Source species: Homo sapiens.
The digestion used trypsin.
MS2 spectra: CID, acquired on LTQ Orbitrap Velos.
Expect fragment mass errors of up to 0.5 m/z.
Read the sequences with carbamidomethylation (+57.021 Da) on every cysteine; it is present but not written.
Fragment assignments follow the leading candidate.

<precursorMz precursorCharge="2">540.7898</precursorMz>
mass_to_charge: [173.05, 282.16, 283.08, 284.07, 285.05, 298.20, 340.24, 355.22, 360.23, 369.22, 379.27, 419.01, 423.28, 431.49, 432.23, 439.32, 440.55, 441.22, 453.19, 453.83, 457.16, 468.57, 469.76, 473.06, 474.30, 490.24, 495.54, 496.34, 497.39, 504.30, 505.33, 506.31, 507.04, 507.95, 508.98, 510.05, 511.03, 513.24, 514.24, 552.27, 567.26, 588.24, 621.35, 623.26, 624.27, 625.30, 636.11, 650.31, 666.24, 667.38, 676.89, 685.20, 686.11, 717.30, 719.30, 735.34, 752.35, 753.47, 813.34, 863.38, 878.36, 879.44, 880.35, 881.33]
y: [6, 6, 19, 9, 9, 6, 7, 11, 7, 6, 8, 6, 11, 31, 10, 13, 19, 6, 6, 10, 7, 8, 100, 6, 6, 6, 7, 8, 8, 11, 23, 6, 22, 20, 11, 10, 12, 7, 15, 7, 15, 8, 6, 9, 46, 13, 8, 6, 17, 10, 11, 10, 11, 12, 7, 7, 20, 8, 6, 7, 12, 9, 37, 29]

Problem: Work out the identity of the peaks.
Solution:
* 298.20 = y(2) +LR(+10.01)
* 355.22 = y(3) +G
* 567.26 = y(5) +PD
* 624.27 = y(6) +G
* 752.35 = y(7) +Q
* 880.35 = y(8) +Q
* 457.16 = b(4)
* 514.24 = b(5) +G
* 453.19 = y(4)-NH3
* 735.34 = y(7)-NH3
* 863.38 = y(8)-NH3
* 878.36 = b(9)-H2O
* 173.05 = a(2)
* 625.30 = y(6)+i
* 753.47 = y(7)+i
* 879.44 = b(9)-H2O+i

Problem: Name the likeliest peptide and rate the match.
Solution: SLQQGPDGLR(+10.01)
Certainty: 0.99

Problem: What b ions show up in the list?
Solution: b4 and b5.

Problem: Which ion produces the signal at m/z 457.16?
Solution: mz=457.16; ion=b(4); description=the first 4 residues (SLQQ), charge 1+

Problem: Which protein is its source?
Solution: TRIO and F-actin-binding protein (TRIOBP, Q9H2D6), residues 2179 to 2188.